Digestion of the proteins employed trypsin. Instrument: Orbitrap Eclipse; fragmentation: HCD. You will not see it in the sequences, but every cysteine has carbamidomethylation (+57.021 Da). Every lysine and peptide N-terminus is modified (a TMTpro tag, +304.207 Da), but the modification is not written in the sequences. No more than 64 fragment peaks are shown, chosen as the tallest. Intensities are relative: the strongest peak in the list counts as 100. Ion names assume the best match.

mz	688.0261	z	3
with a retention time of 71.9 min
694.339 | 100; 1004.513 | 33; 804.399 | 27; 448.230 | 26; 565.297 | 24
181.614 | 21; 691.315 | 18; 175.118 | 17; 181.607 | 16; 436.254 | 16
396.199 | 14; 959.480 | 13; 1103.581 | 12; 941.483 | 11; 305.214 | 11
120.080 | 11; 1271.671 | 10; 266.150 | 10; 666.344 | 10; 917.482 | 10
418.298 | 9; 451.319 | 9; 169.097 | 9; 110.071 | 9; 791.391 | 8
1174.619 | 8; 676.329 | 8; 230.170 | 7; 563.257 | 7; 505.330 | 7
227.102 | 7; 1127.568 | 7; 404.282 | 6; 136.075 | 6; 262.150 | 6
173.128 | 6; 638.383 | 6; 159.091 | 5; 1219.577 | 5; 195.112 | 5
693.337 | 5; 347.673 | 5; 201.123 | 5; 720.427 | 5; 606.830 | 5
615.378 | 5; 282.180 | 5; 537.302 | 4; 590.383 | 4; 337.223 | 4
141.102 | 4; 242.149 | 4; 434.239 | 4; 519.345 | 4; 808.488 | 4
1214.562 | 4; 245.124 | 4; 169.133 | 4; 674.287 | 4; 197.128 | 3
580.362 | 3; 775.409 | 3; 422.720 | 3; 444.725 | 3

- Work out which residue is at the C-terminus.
  That is arginine (R).

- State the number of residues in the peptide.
  Peptide length = 15 residues.

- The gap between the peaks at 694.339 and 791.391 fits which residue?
  The gap amounts to 97.052; the matching residue is proline (P) at residue mass 97.053.

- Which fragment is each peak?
  y(1) = 175.118, y(2) = 262.150, y(3) = 448.230, y(4) = 563.257, y(5) = 691.315, y(6) = 804.399, y(7) = 917.482, y(8) = 1004.513, y(9) = 1103.581, y(10) = 1174.619, y(11) = 1271.671, b(1) = 436.254, b(2) = 565.297, b(3) = 694.339, b(4) = 791.391, b(6) = 959.480, y(2)-NH3 = 245.124, y(5)-NH3 = 674.287, b(3)-H2O = 676.329, b(8)-H2O = 1127.568, a(2) = 537.302, a(3) = 666.344, PA-CO internal = 141.102, PA internal = 169.097, SL-CO internal = 173.128, PP internal = 195.112, SL internal = 201.123, EP internal = 227.102, LQ internal = 242.149, PPA internal = 266.150, imm W = 159.091, cleaved tag = 305.214

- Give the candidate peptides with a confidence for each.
  MEEPPAVSLLQDWSR
P(correct): 0.99
Alternatives: -

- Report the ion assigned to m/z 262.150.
  Peak m/z 262.150 -> y(2): the last 2 residues (SR), charge 1+.

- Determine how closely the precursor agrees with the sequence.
  The deviation from the calculated m/z of 688.0248 is +1.9 ppm.

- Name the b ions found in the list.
  b1, b2, b3, b4 and b6.